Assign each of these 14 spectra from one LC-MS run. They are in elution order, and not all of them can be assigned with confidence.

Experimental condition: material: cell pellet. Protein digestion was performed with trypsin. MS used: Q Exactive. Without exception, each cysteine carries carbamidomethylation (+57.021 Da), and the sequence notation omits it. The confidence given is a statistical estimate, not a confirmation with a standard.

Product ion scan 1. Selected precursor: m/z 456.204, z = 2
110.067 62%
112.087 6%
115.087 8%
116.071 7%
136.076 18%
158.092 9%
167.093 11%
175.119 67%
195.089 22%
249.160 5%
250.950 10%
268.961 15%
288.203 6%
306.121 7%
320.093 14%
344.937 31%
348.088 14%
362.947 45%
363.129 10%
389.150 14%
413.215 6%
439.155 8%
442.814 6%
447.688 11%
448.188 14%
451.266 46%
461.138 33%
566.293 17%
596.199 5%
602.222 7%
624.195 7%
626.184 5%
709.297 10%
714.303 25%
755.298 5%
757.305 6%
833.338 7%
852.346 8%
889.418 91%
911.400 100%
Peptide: HGEDYLR, carrying a sodium ion in place of a proton (+21.982 Da) at an undetermined site (good)
Fragment assignments:
110.067 62% ?
112.087 6% imm R-NH3
115.087 8% ?
116.071 7% ?
136.076 18% imm Y
158.092 9% y1-NH3
167.093 11% a2
175.119 67% y1
195.089 22% b2
249.160 5% ?
250.950 10% ?
268.961 15% ?
288.203 6% y2
306.121 7% ?
320.093 14% ?
344.937 31% ?
348.088 14% ?
362.947 45% ?
363.129 10% ?
389.150 14% ?
413.215 6% ?
439.155 8% ?
442.814 6% ?
447.688 11% parent-NH3^2+
448.188 14% ?
451.266 46% y3
461.138 33% b4
566.293 17% y4
596.199 5% ?
602.222 7% ?
624.195 7% b5
626.184 5% ?
709.297 10% ?
714.303 25% ?
755.298 5% ?
757.305 6% y6-NH3
833.338 7% ?
852.346 8% ?
889.418 91% ?
911.400 100% parent

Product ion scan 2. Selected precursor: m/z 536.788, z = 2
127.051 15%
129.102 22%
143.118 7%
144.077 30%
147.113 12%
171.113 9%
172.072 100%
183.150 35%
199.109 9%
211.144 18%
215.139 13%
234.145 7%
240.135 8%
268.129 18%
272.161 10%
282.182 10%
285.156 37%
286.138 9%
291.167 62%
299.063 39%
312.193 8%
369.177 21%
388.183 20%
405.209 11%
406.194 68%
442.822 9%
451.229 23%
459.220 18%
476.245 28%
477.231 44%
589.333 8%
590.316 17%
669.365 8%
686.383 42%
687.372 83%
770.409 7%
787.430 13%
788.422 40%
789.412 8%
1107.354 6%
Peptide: NGITPLAN(+0.98)GSK (good)
Molecular formula: C45H77N13O17; Bonds covered: 9 of 10
Fragment assignments:
127.051 15% ?
129.102 22% y1-H2O
143.118 7% GI-CO internal
144.077 30% a2
147.113 12% y1
171.113 9% GI internal
172.072 100% b2
183.150 35% PL-CO internal
199.109 9% TP internal
211.144 18% PL internal
215.139 13% IT internal
234.145 7% y2
240.135 8% ?
268.129 18% b3-NH3
272.161 10% GIT internal
282.182 10% PLA internal
285.156 37% b3
286.138 9% ?
291.167 62% y3
299.063 39% ?
312.193 8% ITP internal
369.177 21% b4-NH3
388.183 20% y4-H2O
405.209 11% ?
406.194 68% y4
442.822 9% ?
451.229 23% ?
459.220 18% y5-H2O
476.245 28% ?
477.231 44% y5
589.333 8% ?
590.316 17% y6
669.365 8% ?
686.383 42% ?
687.372 83% y7
770.409 7% y8-H2O
787.430 13% ?
788.422 40% y8
789.412 8% ?
1107.354 6% ?

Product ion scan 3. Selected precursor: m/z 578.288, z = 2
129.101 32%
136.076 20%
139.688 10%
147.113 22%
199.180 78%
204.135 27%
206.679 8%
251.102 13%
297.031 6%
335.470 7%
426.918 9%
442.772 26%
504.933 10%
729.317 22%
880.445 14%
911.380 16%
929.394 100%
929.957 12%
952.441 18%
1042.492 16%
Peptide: LLAEAGYPDGK with a sodium ion in place of a proton (+21.982 Da) (unlocalised) (good)
Fragment assignments:
129.101 32% y1-H2O
136.076 20% imm Y
139.688 10% ?
147.113 22% y1
199.180 78% a2
204.135 27% y2
206.679 8% ?
251.102 13% ?
297.031 6% ?
335.470 7% ?
426.918 9% ?
442.772 26% ?
504.933 10% ?
729.317 22% y7
880.445 14% ?
911.380 16% y9-H2O
929.394 100% y9
929.957 12% ?
952.441 18% b9
1042.492 16% y10

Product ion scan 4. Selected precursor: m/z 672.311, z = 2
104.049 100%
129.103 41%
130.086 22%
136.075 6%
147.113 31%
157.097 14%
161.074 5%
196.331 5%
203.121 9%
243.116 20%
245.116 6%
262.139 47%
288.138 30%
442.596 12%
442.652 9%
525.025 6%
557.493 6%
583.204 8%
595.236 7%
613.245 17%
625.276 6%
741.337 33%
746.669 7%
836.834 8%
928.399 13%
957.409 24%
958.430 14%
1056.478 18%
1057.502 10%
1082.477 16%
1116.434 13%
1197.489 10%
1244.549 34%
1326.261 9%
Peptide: VGMVTDAGTIDDK with a sodium ion in place of a proton (+21.982 Da); the site is not settled (good)
Fragment assignments:
104.049 100% ?
129.103 41% a2
130.086 22% y1-NH3
136.075 6% ?
147.113 31% y1
157.097 14% b2
161.074 5% ?
196.331 5% ?
203.121 9% ?
243.116 20% ?
245.116 6% y2-NH3
262.139 47% y2
288.138 30% b3
442.596 12% ?
442.652 9% ?
525.025 6% ?
557.493 6% ?
583.204 8% ?
595.236 7% ?
613.245 17% ?
625.276 6% ?
741.337 33% y7
746.669 7% ?
836.834 8% ?
928.399 13% ?
957.409 24% y9
958.430 14% ?
1056.478 18% y10
1057.502 10% ?
1082.477 16% b11
1116.434 13% ?
1197.489 10% b12
1244.549 34% y12
1326.261 9% ?

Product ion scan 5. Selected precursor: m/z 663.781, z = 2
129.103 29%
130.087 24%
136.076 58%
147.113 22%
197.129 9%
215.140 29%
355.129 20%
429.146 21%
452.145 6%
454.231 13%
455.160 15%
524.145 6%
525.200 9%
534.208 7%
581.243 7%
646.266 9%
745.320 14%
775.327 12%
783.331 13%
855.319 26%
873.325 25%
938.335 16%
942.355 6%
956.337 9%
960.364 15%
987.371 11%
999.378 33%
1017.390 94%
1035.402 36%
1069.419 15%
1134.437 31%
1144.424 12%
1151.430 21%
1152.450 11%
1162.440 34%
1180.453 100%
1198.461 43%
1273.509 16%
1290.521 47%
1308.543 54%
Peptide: unknown

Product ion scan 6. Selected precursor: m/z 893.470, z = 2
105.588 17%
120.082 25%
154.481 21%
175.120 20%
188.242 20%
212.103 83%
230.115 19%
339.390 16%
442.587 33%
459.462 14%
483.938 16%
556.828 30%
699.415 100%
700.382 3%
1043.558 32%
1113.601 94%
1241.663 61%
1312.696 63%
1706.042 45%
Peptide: GTAMLAQANTQPQSVIR (good)
Molecular formula: C74H128N24O25S; Bonds covered: 6 of 16
Fragment assignments:
105.588 17% ?
120.082 25% ?
154.481 21% ?
175.120 20% y1
188.242 20% ?
212.103 83% b3-H2O
230.115 19% b3
339.390 16% ?
442.587 33% ?
459.462 14% ?
483.938 16% ?
556.828 30% ?
699.415 100% y6
700.382 3% ?
1043.558 32% ?
1113.601 94% y10
1241.663 61% y11
1312.696 63% y12
1706.042 45% ?

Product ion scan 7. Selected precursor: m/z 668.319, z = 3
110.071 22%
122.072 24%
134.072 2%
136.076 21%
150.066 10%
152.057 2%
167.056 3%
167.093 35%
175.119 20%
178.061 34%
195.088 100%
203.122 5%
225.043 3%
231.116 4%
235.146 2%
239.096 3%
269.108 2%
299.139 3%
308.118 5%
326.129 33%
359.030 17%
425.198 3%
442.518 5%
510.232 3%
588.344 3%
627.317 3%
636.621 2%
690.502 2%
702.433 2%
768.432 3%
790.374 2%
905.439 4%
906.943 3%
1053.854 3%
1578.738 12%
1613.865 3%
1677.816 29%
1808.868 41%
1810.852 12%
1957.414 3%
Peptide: GHMVYYGANSAELQTAIR with a sodium ion in place of a proton (+21.982 Da) (unlocalised) (tentative)
Fragment assignments:
110.071 22% imm H
122.072 24% ?
134.072 2% ?
136.076 21% imm Y
150.066 10% ?
152.057 2% ?
167.056 3% ?
167.093 35% a2
175.119 20% y1
178.061 34% ?
195.088 100% b2
203.122 5% MV-CO internal
225.043 3% ?
231.116 4% MV internal
235.146 2% ?
239.096 3% ?
269.108 2% HM internal
299.139 3% ?
308.118 5% b3-H2O
326.129 33% b3
359.030 17% ?
425.198 3% b4
442.518 5% ?
510.232 3% ?
588.344 3% y5
627.317 3% ?
636.621 2% ?
690.502 2% ?
702.433 2% ?
768.432 3% ?
790.374 2% ?
905.439 4% ?
906.943 3% ?
1053.854 3% ?
1578.738 12% y14
1613.865 3% ?
1677.816 29% y15
1808.868 41% y16
1810.852 12% ?
1957.414 3% ?

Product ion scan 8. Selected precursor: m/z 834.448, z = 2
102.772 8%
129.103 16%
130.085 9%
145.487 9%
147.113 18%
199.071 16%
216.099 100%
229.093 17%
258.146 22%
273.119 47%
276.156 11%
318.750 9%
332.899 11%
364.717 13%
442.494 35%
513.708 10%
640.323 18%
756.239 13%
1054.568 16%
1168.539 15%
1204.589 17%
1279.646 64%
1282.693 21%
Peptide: NTGIVETSIVKDIEK, carrying a sodium ion in place of a proton (+21.982 Da) at an undetermined site (good)
Fragment assignments:
102.772 8% ?
129.103 16% y1-H2O
130.085 9% y1-NH3
145.487 9% ?
147.113 18% y1
199.071 16% b2-NH3
216.099 100% b2
229.093 17% ?
258.146 22% y2-H2O
273.119 47% b3
276.156 11% y2
318.750 9% ?
332.899 11% ?
364.717 13% ?
442.494 35% ?
513.708 10% ?
640.323 18% b12^2+
756.239 13% ?
1054.568 16% y9
1168.539 15% ?
1204.589 17% ?
1279.646 64% b12
1282.693 21% y11

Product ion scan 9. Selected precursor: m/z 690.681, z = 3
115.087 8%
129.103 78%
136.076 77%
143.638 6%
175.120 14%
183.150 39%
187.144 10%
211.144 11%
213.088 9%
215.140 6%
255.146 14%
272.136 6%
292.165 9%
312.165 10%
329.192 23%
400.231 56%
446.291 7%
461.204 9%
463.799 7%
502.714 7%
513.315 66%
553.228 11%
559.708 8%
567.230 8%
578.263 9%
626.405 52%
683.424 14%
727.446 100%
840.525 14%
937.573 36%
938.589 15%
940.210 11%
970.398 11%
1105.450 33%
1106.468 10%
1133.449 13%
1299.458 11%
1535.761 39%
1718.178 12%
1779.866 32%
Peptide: YKQDNPDSYPLTILAGPR plus a sodium ion in place of a proton (+21.982 Da), site not determined (good)
Fragment assignments:
115.087 8% ?
129.103 78% ?
136.076 77% imm Y
143.638 6% ?
175.120 14% y1
183.150 39% PL-CO internal
187.144 10% LT-CO internal
211.144 11% PL internal
213.088 9% ?
215.140 6% LT internal
255.146 14% y2-NH3
272.136 6% ?
292.165 9% b2
312.165 10% y3-NH3
329.192 23% y3
400.231 56% y4
446.291 7% ?
461.204 9% ?
463.799 7% ?
502.714 7% ?
513.315 66% y5
553.228 11% ?
559.708 8% ?
567.230 8% b9^2+
578.263 9% ?
626.405 52% y6
683.424 14% ?
727.446 100% y7
840.525 14% y8
937.573 36% y9
938.589 15% ?
940.210 11% ?
970.398 11% b8
1105.450 33% a9
1106.468 10% ?
1133.449 13% b9
1299.458 11% ?
1535.761 39% y14
1718.178 12% ?
1779.866 32% ?

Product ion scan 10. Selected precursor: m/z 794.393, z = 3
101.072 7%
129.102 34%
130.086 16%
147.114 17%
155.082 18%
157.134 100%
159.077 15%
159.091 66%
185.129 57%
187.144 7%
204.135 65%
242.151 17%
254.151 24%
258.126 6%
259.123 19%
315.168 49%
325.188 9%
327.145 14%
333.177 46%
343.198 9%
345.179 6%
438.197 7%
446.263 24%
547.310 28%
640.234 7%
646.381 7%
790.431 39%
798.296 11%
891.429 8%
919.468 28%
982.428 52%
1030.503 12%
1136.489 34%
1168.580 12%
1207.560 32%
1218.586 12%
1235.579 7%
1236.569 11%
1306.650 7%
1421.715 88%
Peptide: ALGTWAGSTDPGVVQEGSVTIEGK and a sodium ion in place of a proton (+21.982 Da), position not fixed by the fragments (good)
Fragment assignments:
101.072 7% imm Q
129.102 34% y1-H2O
130.086 16% y1-NH3
147.114 17% y1
155.082 18% PG internal
157.134 100% a2
159.077 15% GT internal
159.091 66% imm W
185.129 57% b2
187.144 7% ?
204.135 65% y2
242.151 17% b3
254.151 24% PGV internal
258.126 6% WA internal
259.123 19% ?
315.168 49% y3-H2O
325.188 9% b4-H2O
327.145 14% ?
333.177 46% y3
343.198 9% b4
345.179 6% GSVT internal
438.197 7% ?
446.263 24% y4
547.310 28% y5
640.234 7% ?
646.381 7% y6
790.431 39% y8
798.296 11% ?
891.429 8% y18^2+
919.468 28% y9
982.428 52% b10
1030.503 12% y10-NH3
1136.489 34% b12
1168.580 12% ?
1207.560 32% ?
1218.586 12% ?
1235.579 7% b13
1236.569 11% ?
1306.650 7% ?
1421.715 88% ?

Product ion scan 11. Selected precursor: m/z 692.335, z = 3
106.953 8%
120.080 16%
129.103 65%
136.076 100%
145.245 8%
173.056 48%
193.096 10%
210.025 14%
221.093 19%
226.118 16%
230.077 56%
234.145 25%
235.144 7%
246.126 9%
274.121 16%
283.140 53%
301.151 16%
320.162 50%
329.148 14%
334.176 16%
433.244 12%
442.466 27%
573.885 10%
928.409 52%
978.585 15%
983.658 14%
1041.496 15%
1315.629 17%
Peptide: GDGVLGYVLCIGDVGHNDSK (good)
Molecular formula: C88H139N25O31S; Bonds covered: 6 of 19
Fragment assignments:
106.953 8% ?
120.080 16% ?
129.103 65% y1-H2O
136.076 100% imm Y
145.245 8% ?
173.056 48% b2
193.096 10% GY-CO internal
210.025 14% ?
221.093 19% GY internal
226.118 16% ?
230.077 56% b3
234.145 25% y2
235.144 7% ?
246.126 9% LC-CO internal
274.121 16% LC internal
283.140 53% ?
301.151 16% a4
320.162 50% GYV internal
329.148 14% b4
334.176 16% LGY internal
433.244 12% VLGY internal
442.466 27% ?
573.885 10% ?
928.409 52% y9
978.585 15% ?
983.658 14% ?
1041.496 15% y10
1315.629 17% ?

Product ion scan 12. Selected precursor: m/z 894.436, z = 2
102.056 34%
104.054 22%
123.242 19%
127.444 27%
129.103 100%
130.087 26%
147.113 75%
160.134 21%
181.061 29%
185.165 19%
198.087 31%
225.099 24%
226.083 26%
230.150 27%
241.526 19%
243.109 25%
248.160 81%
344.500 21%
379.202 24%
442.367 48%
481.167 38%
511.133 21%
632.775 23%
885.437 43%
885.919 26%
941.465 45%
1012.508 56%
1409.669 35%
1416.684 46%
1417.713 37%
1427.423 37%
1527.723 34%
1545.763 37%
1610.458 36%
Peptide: QNEGSFLAGVLAAEMTK with a sodium ion in place of a proton (+21.982 Da); the site is not settled (tentative)
Fragment assignments:
102.056 34% imm E
104.054 22% imm M
123.242 19% ?
127.444 27% ?
129.103 100% y1-H2O
130.087 26% y1-NH3
147.113 75% y1
160.134 21% ?
181.061 29% ?
185.165 19% ?
198.087 31% ?
225.099 24% b2-H2O
226.083 26% b2-NH3
230.150 27% y2-H2O
241.526 19% ?
243.109 25% b2
248.160 81% y2
344.500 21% ?
379.202 24% y3
442.367 48% ?
481.167 38% ?
511.133 21% ?
632.775 23% ?
885.437 43% parent-H2O^2+
885.919 26% parent-NH3^2+
941.465 45% y9
1012.508 56% y10
1409.669 35% b14
1416.684 46% ?
1417.713 37% ?
1427.423 37% ?
1527.723 34% ?
1545.763 37% y15
1610.458 36% ?

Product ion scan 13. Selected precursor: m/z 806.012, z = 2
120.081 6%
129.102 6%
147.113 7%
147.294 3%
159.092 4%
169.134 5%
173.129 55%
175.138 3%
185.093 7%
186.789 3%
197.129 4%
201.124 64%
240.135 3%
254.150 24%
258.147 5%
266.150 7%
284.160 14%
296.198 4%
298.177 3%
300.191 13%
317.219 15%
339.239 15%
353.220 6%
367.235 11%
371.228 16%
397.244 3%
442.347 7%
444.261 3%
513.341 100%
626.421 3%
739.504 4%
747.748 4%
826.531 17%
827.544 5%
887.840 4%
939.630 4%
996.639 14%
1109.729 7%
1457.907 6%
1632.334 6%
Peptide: TVVTTLGISLIPVGIK (firm)
Molecular formula: C75H135N17O21; Bonds covered: 11 of 15
Fragment assignments:
120.081 6% ?
129.102 6% y1-H2O
147.113 7% y1
147.294 3% ?
159.092 4% ?
169.134 5% PV-CO internal
173.129 55% a2
175.138 3% ?
185.093 7% ?
186.789 3% ?
197.129 4% PV internal
201.124 64% b2
240.135 3% GIS-H2O internal
254.150 24% PVG internal
258.147 5% GIS internal
266.150 7% ?
284.160 14% ?
296.198 4% ?
298.177 3% ?
300.191 13% b3
317.219 15% y3
339.239 15% ?
353.220 6% ?
367.235 11% IPVG internal
371.228 16% LGIS internal
397.244 3% ?
442.347 7% ?
444.261 3% ?
513.341 100% y5
626.421 3% y6
739.504 4% y7
747.748 4% ?
826.531 17% y8
827.544 5% ?
887.840 4% ?
939.630 4% y9
996.639 14% y10
1109.729 7% y11
1457.907 6% ?
1632.334 6% ?

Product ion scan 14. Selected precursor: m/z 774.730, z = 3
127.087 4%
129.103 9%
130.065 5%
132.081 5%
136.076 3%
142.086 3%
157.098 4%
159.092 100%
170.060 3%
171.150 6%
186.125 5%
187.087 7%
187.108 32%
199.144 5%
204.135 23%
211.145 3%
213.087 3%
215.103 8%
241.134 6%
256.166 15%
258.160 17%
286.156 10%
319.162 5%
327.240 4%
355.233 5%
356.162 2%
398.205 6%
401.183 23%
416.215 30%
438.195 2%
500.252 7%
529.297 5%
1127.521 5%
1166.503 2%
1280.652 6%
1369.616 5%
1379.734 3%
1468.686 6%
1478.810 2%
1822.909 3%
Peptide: DVWVVGVVVNQYNEGLLPDGK plus a sodium ion in place of a proton (+21.982 Da), site not determined (good)
Fragment assignments:
127.087 4% ?
129.103 9% y1-H2O
130.065 5% ?
132.081 5% ?
136.076 3% imm Y
142.086 3% ?
157.098 4% VG internal
159.092 100% imm W
170.060 3% ?
171.150 6% VV-CO internal
186.125 5% y2-H2O
187.087 7% ?
187.108 32% a2
199.144 5% VV internal
204.135 23% y2
211.145 3% LP internal
213.087 3% PD internal
215.103 8% b2
241.134 6% ?
256.166 15% VVG internal
258.160 17% VW-CO internal
286.156 10% VW internal
319.162 5% y3
327.240 4% ?
355.233 5% VVGV internal
356.162 2% ?
398.205 6% y4-H2O
401.183 23% b3
416.215 30% y4
438.195 2% ?
500.252 7% b4
529.297 5% y5
1127.521 5% y10
1166.503 2% ?
1280.652 6% ?
1369.616 5% y12
1379.734 3% ?
1468.686 6% y13
1478.810 2% ?
1822.909 3% y17